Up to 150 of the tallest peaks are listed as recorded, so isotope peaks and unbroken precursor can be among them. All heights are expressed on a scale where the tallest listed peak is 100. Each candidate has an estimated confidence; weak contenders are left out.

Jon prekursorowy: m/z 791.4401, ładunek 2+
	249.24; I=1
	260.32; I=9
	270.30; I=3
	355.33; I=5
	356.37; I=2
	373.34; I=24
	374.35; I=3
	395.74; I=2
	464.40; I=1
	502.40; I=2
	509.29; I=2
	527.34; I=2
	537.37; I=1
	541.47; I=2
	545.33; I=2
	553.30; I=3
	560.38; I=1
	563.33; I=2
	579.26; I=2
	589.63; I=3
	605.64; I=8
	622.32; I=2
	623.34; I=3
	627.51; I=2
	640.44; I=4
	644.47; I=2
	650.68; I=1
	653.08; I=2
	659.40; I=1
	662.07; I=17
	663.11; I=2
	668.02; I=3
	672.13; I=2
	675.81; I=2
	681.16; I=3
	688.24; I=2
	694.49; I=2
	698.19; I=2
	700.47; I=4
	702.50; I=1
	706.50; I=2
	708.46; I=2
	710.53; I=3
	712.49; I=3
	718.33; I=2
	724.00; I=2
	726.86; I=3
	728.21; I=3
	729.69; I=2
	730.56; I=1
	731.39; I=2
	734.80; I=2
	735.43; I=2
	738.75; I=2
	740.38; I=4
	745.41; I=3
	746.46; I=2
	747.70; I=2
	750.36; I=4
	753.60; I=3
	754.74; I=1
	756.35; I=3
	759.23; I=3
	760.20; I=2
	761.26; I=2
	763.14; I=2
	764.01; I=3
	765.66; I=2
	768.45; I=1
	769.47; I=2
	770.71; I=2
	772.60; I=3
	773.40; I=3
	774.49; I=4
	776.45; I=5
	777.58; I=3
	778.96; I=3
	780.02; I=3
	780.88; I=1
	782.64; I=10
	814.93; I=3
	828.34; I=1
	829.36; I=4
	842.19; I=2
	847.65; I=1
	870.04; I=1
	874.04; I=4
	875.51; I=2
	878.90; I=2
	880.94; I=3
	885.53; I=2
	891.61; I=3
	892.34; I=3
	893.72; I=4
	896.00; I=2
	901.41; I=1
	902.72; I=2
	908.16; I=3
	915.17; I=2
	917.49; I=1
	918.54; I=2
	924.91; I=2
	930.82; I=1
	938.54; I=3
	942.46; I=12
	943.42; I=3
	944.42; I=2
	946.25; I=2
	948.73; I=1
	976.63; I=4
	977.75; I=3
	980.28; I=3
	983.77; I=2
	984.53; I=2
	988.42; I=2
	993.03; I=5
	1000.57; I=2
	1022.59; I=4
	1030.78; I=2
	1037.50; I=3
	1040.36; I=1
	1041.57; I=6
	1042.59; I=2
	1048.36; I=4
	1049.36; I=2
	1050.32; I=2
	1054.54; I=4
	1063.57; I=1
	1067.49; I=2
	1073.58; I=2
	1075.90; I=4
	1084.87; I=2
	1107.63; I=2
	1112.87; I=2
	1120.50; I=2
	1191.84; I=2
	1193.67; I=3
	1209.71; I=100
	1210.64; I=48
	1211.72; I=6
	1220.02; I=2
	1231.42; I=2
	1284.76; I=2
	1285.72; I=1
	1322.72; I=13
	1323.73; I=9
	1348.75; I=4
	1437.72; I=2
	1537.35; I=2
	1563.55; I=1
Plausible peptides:
* MKIPAVLEFYGVSK, probability 99%
PTMs: none; Precursor mass error: +1.3 ppm; Intensity explained: 50%; Cleavages seen: 8 of 13; Measured neutral mass: 1580.866 Da; Residues the ladder does not order: M1-K2, P4-A5, Y10-V12, S13-K14
Marked peaks:
- y5, 553.30
- y6, 700.47
- y7, 829.36
- y8, 942.46
- y9, 1041.57
- y11, 1209.71
- y12, 1322.72
- y12²⁺, 662.07
- b2, 260.32
- b3, 373.34
- b5, 541.47
- b6, 640.44
- b7, 753.60
- b12, 1348.75
- b3-H2O, 355.33
- b6-NH3, 623.34
- p-H2O²⁺, 782.64
- b3 isotope, 374.35
- b7 isotope, 754.74
- y8 isotope, 943.42
- y9 isotope, 1042.59
- y11 isotope, 1210.64
- y12 isotope, 1323.73

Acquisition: Organisms in this study: Bathymodiolus thermophilus and Bathymodiolus azoricus. The sample: material: gill tissue. Protease for the digest: trypsin. Fragment tolerance: 0.5 m/z.